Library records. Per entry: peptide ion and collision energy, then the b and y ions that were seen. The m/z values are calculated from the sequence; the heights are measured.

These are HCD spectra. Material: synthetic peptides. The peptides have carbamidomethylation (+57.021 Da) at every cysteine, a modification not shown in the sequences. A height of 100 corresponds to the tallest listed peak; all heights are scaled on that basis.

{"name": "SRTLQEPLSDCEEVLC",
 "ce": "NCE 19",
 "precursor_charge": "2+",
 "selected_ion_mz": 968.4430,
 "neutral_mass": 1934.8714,
 "peakList": [[179.048, 32, "y1"], [292.133, 63, "y2"], [391.201, 6, "y3"], [520.244, 8, "y4"], [586.331, 15, "b5"], [715.373, 43, "b6"], [773.346, 43, "b13²⁺"], [822.880, 100, "b14²⁺"], [879.422, 93, "b15²⁺"], [924.344, 7, "y7"], [925.510, 18, "b8"], [1012.542, 8, "b9"], [1127.569, 7, "b10"], [1221.513, 20, "y10"], [1287.600, 7, "b11"], [1350.555, 8, "y11"], [1545.685, 17, "b13"], [1591.698, 10, "y13"], [1644.753, 42, "b14"]]}

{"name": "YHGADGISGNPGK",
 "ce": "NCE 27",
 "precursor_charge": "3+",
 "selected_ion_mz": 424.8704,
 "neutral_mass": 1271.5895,
 "peakList": [[147.113, 5, "y1"], [204.134, 2, "y2"], [280.145, 19, "y6²⁺"], [301.122, 7, "b6²⁺"], [301.130, 7, "b2"], [301.187, 33, "y3"], [358.151, 2, "b3"], [401.180, 2, "b8²⁺"], [415.230, 10, "y4"], [472.251, 24, "y5"], [559.283, 100, "y6"], [601.237, 78, "b6"], [714.321, 19, "b7"]]}

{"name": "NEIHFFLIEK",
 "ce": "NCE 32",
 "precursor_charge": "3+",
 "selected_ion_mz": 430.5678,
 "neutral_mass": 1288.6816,
 "peakList": [[147.113, 80, "y1"], [195.123, 7, "y3²⁺"], [244.093, 9, "b2"], [251.665, 5, "y4²⁺"], [276.155, 74, "y2"], [389.239, 100, "y3"], [467.263, 70, "y7²⁺"], [494.236, 5, "b4"], [502.324, 54, "y4"], [523.805, 11, "y8²⁺"], [641.304, 2, "b5"], [649.392, 20, "y5"], [796.460, 34, "y6"], [901.457, 2, "b7"], [933.519, 6, "y7"]]}

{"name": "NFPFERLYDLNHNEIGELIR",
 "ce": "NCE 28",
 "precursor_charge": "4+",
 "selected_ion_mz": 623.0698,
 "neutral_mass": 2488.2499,
 "peakList": [[175.119, 1, "y1"], [262.119, 8, "b2"], [288.203, 1, "y2"], [359.171, 1, "b3"], [401.287, 1, "y3"], [472.264, 1, "y8²⁺"], [530.330, 1, "y4"], [540.793, 4, "y9²⁺"], [587.351, 7, "y5"], [597.815, 1, "y10²⁺"], [618.999, 1, "y15³⁺"], [654.357, 5, "y11²⁺"], [662.013, 2, "y16³⁺"], [705.346, 2, "b11²⁺"], [711.036, 12, "y17³⁺"], [711.870, 2, "y12²⁺"], [743.387, 100, "y18³⁺"], [792.410, 2, "y19³⁺"], [793.402, 1, "y13²⁺"], [829.478, 4, "y7"], [849.944, 1, "y14²⁺"], [943.521, 4, "y8"], [1080.580, 1, "y9"]]}

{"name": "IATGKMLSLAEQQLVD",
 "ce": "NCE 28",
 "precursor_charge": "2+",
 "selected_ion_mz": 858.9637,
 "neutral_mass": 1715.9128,
 "peakList": [[185.128, 18, "b2"], [233.113, 9, "y2"], [343.198, 3, "b4"], [346.197, 6, "y3"], [458.270, 6, "b9²⁺"], [474.256, 10, "y4"], [493.789, 9, "b10²⁺"], [558.310, 19, "b11²⁺"], [602.314, 5, "y5"], [622.339, 31, "b12²⁺"], [686.369, 100, "b13²⁺"], [742.911, 66, "b14²⁺"], [802.449, 21, "b8"], [915.533, 48, "b9"], [986.570, 37, "b10"], [1115.594, 33, "y10"], [1115.613, 33, "b11"], [1243.672, 18, "b12"], [1371.730, 13, "b13"]]}

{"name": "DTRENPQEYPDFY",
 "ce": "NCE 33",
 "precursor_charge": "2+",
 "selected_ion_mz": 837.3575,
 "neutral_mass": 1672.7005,
 "peakList": [[182.081, 19, "y1"], [217.082, 4, "b2"], [329.150, 59, "y2"], [357.164, 4, "b6²⁺"], [373.183, 5, "b3"], [421.194, 10, "b7²⁺"], [444.177, 5, "y3"], [485.715, 21, "b8²⁺"], [502.226, 7, "b4"], [541.229, 62, "y4"], [567.247, 4, "b9²⁺"], [616.269, 43, "b5"], [704.293, 20, "y5"], [713.321, 4, "b6"], [841.380, 21, "b7"], [970.422, 100, "b8"], [1058.447, 2, "y8"], [1133.486, 61, "b9"], [1230.539, 3, "b10"], [1345.566, 16, "b11"]]}

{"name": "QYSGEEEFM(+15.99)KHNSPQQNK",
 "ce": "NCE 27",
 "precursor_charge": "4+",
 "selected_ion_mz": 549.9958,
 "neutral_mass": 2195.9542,
 "peakList": [[147.113, 1, "y1"], [261.156, 2, "y2"], [292.129, 4, "b2"], [307.666, 10, "y5²⁺"], [351.182, 1, "y6²⁺"], [379.161, 1, "b3"], [389.214, 1, "y3"], [408.204, 1, "y7²⁺"], [458.891, 7, "y11³⁺"], [476.733, 2, "y8²⁺"], [501.905, 6, "y12³⁺"], [540.781, 4, "y9²⁺"], [544.919, 11, "y13³⁺"], [587.934, 7, "y14³⁺"], [606.941, 53, "y15³⁺"], [614.326, 27, "y5"], [635.951, 100, "y16³⁺"], [684.290, 1, "b17³⁺"], [687.833, 16, "y11²⁺"], [690.306, 7, "y17³⁺"], [694.268, 1, "b6"], [701.358, 5, "y6"], [752.354, 8, "y12²⁺"], [815.401, 4, "y7"], [816.875, 7, "y13²⁺"], [823.310, 1, "b7"], [881.397, 3, "y14²⁺"], [909.907, 1, "y15²⁺"]]}

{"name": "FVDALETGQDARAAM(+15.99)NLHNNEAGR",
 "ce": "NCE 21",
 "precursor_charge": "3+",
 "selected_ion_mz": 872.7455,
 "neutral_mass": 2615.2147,
 "peakList": [[247.144, 22, "b2"], [362.171, 22, "b3"], [433.208, 30, "b4"], [546.292, 21, "b5"], [675.335, 24, "b6"], [770.874, 19, "y14²⁺"], [920.927, 35, "y17²⁺"], [971.451, 65, "y18²⁺"], [1035.972, 100, "y19²⁺"], [1035.987, 100, "b19²⁺"], [1092.514, 44, "y20²⁺"], [1093.008, 24, "b20²⁺"], [1128.033, 16, "y21²⁺"], [1185.546, 64, "y22²⁺"], [1303.628, 15, "b12"]]}

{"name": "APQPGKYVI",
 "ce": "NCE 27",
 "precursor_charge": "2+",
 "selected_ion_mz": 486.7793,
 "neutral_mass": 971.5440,
 "peakList": [[132.102, 20, "y1"], [169.097, 17, "b2"], [231.170, 6, "y2"], [297.156, 14, "b3"], [338.705, 1, "y6²⁺"], [394.234, 10, "y3"], [402.734, 1, "y7²⁺"], [421.232, 10, "b8²⁺"], [451.261, 46, "y8²⁺"], [522.329, 1, "y4"], [676.403, 100, "y6"], [742.388, 12, "b7"], [804.461, 8, "y7"], [841.457, 17, "b8"], [901.514, 1, "y8"]]}

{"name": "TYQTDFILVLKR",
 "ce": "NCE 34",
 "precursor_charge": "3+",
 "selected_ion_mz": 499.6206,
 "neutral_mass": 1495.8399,
 "peakList": [[175.119, 89, "y1"], [258.187, 5, "y4²⁺"], [265.118, 18, "b2"], [303.214, 10, "y2"], [314.729, 7, "y5²⁺"], [371.271, 5, "y6²⁺"], [416.298, 45, "y3"], [444.805, 16, "y7²⁺"], [502.319, 9, "y8²⁺"], [515.366, 64, "y4"], [552.842, 28, "y9²⁺"], [616.872, 8, "y10²⁺"], [628.450, 100, "y5"], [741.535, 32, "y6"], [888.603, 13, "y7"], [1003.630, 18, "y8"], [1104.678, 12, "y9"]]}

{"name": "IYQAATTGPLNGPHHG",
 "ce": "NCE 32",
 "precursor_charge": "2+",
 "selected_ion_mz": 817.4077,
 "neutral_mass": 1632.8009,
 "peakList": [[213.098, 18, "y2"], [277.155, 38, "b2"], [405.213, 64, "b3"], [443.220, 7, "y9²⁺"], [447.210, 19, "y4"], [476.250, 21, "b4"], [504.231, 46, "y5"], [618.274, 37, "y6"], [828.411, 62, "y8"], [885.433, 99, "y9"], [986.480, 87, "y10"], [1087.528, 100, "y11"], [1158.565, 55, "y12"], [1229.602, 73, "y13"], [1357.661, 10, "y14"]]}

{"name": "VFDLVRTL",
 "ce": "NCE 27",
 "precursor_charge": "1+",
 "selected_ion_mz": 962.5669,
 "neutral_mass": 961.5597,
 "peakList": [[362.171, 20, "b3"], [475.255, 14, "b4"], [488.319, 6, "y4"], [574.324, 11, "b5"], [601.403, 100, "y5"], [716.430, 7, "y6"], [730.425, 20, "b6"], [831.472, 13, "b7"]]}

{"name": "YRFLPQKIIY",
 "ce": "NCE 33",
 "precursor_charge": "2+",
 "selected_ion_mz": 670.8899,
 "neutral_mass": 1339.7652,
 "peakList": [[182.081, 10, "y1"], [295.165, 14, "y2"], [320.172, 6, "b2"], [339.192, 6, "b5²⁺"], [403.221, 2, "b6²⁺"], [523.811, 100, "b8²⁺"], [536.344, 4, "y4"], [580.324, 65, "b4"], [677.377, 2, "b5"], [805.436, 72, "b6"], [933.531, 51, "b7"], [1046.615, 14, "b8"]]}

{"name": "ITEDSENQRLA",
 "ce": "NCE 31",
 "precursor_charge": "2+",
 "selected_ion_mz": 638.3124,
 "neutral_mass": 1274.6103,
 "peakList": [[203.139, 4, "y2"], [215.139, 32, "b2"], [359.240, 12, "y3"], [459.209, 3, "b4"], [487.299, 9, "y4"], [537.247, 5, "b9²⁺"], [601.342, 26, "y5"], [730.384, 16, "y6"], [817.416, 64, "y7"], [932.443, 74, "y8"], [1061.486, 100, "y9"], [1073.486, 4, "b9"], [1162.533, 49, "y10"]]}